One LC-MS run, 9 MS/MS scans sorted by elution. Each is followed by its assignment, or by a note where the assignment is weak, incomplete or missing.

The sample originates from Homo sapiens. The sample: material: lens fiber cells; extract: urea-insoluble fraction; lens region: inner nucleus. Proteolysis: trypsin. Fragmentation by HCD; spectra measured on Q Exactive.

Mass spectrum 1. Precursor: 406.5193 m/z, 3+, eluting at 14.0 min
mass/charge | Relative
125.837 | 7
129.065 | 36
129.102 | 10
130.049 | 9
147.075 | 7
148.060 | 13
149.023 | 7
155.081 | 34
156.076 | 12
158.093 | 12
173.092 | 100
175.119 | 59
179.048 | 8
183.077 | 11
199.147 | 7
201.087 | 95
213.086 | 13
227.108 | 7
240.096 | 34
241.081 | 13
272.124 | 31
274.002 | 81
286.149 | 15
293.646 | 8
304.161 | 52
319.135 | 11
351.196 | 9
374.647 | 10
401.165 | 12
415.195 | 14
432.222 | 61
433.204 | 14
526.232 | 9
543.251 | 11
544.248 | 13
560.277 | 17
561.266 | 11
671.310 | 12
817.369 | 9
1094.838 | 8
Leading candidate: AEAEQ[Deamidated]QQQER (55%); alternatively AEAEQQ[Deamidated]QQER (25%)
Protein match: Phakinin (BFSP2, Q13515)
Precursor neutral mass: 1216.536 Da
Assignments, assuming the first:
y1-NH3+: 158.09
a2+: 173.09
y1+: 175.12
b2-H2O+: 183.08
b2+: 201.09
b3+: 272.12
y2-H2O+: 286.15
y2+: 304.16
b4+: 401.17
y3-NH3+: 415.20
y3+: 432.22
y4-NH3+: 543.25
y4+: 560.28
y5-NH3+: 671.31

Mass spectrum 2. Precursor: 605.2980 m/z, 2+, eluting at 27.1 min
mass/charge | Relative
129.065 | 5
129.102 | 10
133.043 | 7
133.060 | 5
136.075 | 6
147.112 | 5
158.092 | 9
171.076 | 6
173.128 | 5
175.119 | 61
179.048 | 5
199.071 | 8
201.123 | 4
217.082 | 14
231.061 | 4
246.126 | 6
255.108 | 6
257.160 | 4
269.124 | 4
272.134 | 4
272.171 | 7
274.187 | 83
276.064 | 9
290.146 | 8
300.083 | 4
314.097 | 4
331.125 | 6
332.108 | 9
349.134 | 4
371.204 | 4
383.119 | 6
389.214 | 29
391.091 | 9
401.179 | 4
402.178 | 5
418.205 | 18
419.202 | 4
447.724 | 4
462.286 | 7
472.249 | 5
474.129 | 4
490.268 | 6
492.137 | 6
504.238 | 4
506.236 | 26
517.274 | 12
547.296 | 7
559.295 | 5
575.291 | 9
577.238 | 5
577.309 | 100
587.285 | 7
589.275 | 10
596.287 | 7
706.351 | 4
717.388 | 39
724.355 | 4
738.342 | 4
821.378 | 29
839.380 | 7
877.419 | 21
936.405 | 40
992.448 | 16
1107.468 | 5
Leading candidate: TMFP[Oxidation]NLTDVR (20%); alternatively TM[Oxidation]FPNLTDVR (10%)
Precursor neutral mass: 1208.581 Da
Assignments, assuming the first:
y1-NH3+: 158.09
y1+: 175.12
internal TD-H2O: 199.07
internal TD: 217.08
y2-NH3+: 257.16
y2+: 274.19
y3-H2O+: 371.20
y3+: 389.21
y4-H2O+: 472.25
y6+: 717.39
b7+: 821.38
b8+: 936.41

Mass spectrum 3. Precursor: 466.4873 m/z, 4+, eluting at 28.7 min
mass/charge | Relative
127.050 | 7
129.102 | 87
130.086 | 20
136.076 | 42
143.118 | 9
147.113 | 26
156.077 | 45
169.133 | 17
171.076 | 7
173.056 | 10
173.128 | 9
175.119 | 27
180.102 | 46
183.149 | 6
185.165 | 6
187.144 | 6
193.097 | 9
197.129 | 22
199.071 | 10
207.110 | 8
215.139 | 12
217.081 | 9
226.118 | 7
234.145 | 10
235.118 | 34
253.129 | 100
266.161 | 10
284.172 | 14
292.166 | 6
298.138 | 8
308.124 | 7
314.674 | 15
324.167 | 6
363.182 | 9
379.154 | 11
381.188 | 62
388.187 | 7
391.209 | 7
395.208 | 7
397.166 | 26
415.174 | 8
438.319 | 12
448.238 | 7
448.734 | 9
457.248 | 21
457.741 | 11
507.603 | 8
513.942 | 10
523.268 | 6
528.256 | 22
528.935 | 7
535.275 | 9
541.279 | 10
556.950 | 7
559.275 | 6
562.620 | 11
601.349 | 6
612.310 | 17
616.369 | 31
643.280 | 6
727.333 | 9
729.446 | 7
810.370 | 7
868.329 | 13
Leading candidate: LM[Oxidation]SFRPIKM[Oxidation]DAQEHK (25%); alternatively LMSFRP[Oxidation]IKM[Oxidation]DAQEHK (10%)
Precursor neutral mass: 1861.920 Da
Assignments, assuming the first:
y1-H2O+: 129.10
y1-NH3+: 130.09
y1+: 147.11
b2-CH4SO+: 197.13
y3++: 207.11
y2-H2O+: 266.16
y2+: 284.17
y3-H2O+: 395.21
y4-H2O+: 523.27
y4+: 541.28
y5+: 612.31
y6+: 727.33
y7-CH4SO+: 810.37

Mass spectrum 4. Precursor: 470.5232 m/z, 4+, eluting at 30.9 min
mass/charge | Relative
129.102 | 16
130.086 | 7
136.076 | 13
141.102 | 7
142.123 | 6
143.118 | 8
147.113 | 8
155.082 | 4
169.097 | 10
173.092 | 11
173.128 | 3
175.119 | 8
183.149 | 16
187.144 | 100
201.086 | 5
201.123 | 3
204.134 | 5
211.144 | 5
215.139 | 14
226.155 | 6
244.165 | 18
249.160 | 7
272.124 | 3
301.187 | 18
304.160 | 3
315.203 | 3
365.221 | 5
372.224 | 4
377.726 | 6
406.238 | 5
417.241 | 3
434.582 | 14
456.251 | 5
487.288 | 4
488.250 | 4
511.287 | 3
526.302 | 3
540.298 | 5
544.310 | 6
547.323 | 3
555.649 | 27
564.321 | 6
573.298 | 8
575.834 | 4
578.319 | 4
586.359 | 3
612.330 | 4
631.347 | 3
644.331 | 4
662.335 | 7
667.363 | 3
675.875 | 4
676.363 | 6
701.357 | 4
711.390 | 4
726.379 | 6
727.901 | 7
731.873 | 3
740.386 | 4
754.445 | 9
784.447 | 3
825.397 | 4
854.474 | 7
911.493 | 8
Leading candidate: TIPITREEK[Carbamidomethyl]PAVTAAPK (45%); alternatively TIPITREE[Carbamidomethyl]KPAVTAAPK (20%); alternatively TIPITRE[Carbamidomethyl]EKPAVTAAPK (10%)
Precursor neutral mass: 1878.064 Da
Assignments, assuming the first:
y1-H2O+: 129.10
y1-NH3+: 130.09
internal PA-CO: 141.10
y1+: 147.11
internal TA-H2O: 155.08
internal PA: 169.10
internal TA: 173.09
internal VT-CO: 173.13
internal IP-CO: 183.15
a2+: 187.14
internal VT: 201.12
internal IP: 211.14
b2+: 215.14
y2-H2O+: 226.16
y2+: 244.17
y3+: 315.20
y8++: 377.73
b7++: 406.24
y5+: 487.29
internal PAVTAA: 511.29
y15+++: 555.65
b16+++: 578.32
y6+: 586.36
internal PITREE: 726.38
y13++: 727.90
y8+: 754.45
y14++: 784.45

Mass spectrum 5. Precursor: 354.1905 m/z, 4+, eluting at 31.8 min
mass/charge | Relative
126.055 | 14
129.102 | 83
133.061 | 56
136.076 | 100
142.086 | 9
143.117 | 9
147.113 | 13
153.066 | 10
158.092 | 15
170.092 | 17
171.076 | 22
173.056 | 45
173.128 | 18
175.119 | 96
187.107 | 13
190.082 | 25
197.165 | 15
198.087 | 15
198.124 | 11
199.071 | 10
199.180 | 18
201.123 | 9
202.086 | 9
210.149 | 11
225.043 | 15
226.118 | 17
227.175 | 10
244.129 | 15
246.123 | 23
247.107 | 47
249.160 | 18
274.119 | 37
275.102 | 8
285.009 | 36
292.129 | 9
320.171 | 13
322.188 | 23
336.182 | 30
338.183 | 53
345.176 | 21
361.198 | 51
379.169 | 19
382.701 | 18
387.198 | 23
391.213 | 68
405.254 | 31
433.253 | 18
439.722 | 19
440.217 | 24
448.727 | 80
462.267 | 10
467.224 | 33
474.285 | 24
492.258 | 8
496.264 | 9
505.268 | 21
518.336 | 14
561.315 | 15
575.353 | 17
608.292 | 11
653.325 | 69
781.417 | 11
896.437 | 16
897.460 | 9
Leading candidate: QYLLDKK[Carboxymethyl]EYR (75%)
Precursor neutral mass: 1412.733 Da
Assignments:
imm. Y: 136.08
y1-NH3+: 158.09
y1+: 175.12
internal LL-CO: 199.18
internal LL: 227.18
internal DK: 244.13
b2-H2O+: 274.12
b2-NH3+: 275.10
b2+: 292.13
y2-H2O+: 320.17
y2+: 338.18
y5-NH3++: 382.70
b3-H2O+: 387.20
y5++: 391.21
y6-H2O++: 439.72
y6-NH3++: 440.22
y6++: 448.73
y3+: 467.22
y7-H2O++: 496.26
y7++: 505.27
y4+: 653.33
y5+: 781.42

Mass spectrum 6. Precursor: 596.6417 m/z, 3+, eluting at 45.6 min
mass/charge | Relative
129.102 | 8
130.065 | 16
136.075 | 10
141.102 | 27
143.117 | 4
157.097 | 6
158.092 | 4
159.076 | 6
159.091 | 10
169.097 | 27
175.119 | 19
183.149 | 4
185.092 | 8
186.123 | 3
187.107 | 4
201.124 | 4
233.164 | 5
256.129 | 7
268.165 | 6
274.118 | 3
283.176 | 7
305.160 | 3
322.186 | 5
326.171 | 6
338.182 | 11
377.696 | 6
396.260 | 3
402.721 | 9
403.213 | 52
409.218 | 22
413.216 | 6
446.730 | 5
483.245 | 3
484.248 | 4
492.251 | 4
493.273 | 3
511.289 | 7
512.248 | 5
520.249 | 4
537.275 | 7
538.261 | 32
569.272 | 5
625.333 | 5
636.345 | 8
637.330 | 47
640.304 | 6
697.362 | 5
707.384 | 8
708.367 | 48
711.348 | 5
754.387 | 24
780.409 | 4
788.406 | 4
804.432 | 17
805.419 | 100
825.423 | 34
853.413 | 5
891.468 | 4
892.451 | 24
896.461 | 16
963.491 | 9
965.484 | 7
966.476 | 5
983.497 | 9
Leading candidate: no reliable match
Precursor neutral mass: 1786.903 Da

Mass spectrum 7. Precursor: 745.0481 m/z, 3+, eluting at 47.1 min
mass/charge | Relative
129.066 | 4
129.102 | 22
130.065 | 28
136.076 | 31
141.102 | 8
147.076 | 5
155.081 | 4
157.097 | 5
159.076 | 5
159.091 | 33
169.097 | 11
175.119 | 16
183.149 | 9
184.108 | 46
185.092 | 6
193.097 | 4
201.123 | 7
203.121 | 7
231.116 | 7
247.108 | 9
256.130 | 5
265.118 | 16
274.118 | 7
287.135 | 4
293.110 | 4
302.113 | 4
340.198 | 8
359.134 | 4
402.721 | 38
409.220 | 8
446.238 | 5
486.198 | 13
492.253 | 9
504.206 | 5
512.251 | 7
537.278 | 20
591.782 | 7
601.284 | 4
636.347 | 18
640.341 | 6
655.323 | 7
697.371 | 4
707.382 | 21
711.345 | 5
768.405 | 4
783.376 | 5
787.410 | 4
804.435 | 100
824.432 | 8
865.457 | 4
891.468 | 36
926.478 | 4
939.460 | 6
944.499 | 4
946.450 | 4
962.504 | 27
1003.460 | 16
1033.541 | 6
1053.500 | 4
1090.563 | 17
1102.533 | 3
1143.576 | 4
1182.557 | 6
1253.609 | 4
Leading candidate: [Carbamyl]-VGSVKVSSGTWVGYQYPGYR (20%); alternatively VGSVK[Carbamyl]VSSGTWVGYQYPGYR (15%)
Precursor neutral mass: 2232.122 Da
Assignments, assuming the first:
imm. Y: 136.08
imm. W: 159.09
y1+: 175.12
b3+: 287.14
y4+: 492.25
y5+: 655.32
y6+: 783.38
b18-H2O++: 939.46
y7+: 946.45
y8+: 1003.46
y9+: 1102.53

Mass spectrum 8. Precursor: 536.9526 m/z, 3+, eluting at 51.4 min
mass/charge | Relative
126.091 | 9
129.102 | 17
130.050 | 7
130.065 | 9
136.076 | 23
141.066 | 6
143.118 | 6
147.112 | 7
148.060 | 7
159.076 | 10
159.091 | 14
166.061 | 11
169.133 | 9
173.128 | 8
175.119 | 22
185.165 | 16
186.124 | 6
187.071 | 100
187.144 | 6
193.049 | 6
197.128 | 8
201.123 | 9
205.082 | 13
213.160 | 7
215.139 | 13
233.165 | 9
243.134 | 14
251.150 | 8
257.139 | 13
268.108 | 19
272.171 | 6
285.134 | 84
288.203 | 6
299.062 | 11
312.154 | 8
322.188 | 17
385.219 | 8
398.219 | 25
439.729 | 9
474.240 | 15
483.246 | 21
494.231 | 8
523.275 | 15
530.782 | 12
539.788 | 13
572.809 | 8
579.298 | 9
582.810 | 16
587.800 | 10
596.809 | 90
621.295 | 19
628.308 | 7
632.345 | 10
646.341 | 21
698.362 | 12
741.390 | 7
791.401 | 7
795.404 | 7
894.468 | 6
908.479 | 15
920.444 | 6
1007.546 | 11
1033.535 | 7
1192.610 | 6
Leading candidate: FHLTEIHSLNVLEG (99%)
Elemental formula: C73H113N19O22
Calculated mass: 1607.8308 Da
Backbone bonds with an ion: 10 of 13
Protein match: Gamma-crystallin B (CRYGB, P07316)
Precursor neutral mass: 1607.836 Da
Assignments:
internal SL-CO: 173.13
internal VL-CO: 185.17
y2-H2O+: 187.07
internal LT-CO: 187.14
internal LT-H2O: 197.13
internal SL: 201.12
y2+: 205.08
internal VL: 213.16
internal LT: 215.14
internal EI: 243.13
internal HL: 251.15
a2+: 257.14
b2+: 285.13
b3+: 398.22
b7++: 439.73
b8-H2O++: 474.24
b8++: 483.25
b9-H2O++: 530.78
b9++: 539.79
b10-H2O++: 587.80
b10++: 596.81
b5+: 628.31
b11++: 646.34
b6+: 741.39
b10+: 1192.61

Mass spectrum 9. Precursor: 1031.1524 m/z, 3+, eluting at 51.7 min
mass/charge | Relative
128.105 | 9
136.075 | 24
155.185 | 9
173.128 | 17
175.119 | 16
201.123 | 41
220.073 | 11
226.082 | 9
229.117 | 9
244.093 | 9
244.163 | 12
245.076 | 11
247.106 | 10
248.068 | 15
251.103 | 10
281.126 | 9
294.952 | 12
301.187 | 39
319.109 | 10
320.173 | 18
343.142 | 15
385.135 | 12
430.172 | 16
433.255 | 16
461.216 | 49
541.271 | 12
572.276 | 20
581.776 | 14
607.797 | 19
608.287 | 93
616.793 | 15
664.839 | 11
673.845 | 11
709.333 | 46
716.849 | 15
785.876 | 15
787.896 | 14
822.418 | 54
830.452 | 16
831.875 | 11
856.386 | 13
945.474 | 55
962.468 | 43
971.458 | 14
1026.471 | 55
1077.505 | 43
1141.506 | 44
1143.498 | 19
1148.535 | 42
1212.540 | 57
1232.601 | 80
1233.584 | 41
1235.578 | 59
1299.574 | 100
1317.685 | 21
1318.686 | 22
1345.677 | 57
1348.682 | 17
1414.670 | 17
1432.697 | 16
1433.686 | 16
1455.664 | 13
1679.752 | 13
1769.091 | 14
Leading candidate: YRLPSNVDQ[Deamidated]SALSC[Carbamidomethyl]SLSADGM[Oxidation]LTFC[Carbamidomethyl]GPK (95%)
Elemental formula: C130H207N35O46S3
Calculated mass: 3090.4097 Da
Backbone bonds with an ion: 18 of 27
Protein match: Alpha-crystallin A chain (CRYAA, P02489)
Precursor neutral mass: 3090.435 Da
Assignments:
imm. Y: 136.08
internal LS-CO: 173.13
internal LS: 201.12
internal SC[Carbamidomethyl]-CO: 220.07
internal ADG: 244.09
y2+: 244.16
internal DQ[Deamidated]: 245.08
internal SC[Carbamidomethyl]: 248.07
y3+: 301.19
b2+: 320.17
b3+: 433.26
y4+: 461.22
b10-H2O++: 572.28
b11-H2O++: 607.80
y5+: 608.29
b11++: 616.79
b12-NH3++: 664.84
y6+: 709.33
b13++: 716.85
y7+: 822.42
b7+: 830.45
b15-NH3++: 831.88
b8+: 945.47
y9+: 1026.47
y10-CH4SO+: 1077.51
y10+: 1141.51
y11-CH4SO+: 1148.54
y11+: 1212.54
b11+: 1232.60
b23-H2O++: 1233.58
y12-CH4SO+: 1235.58
y12+: 1299.57
a12+: 1317.69
a12+ isotope: 1318.69
b12+: 1345.68
b13-H2O+: 1414.67
b13+: 1432.70
y27-H2O++: 1455.66
b15+: 1679.75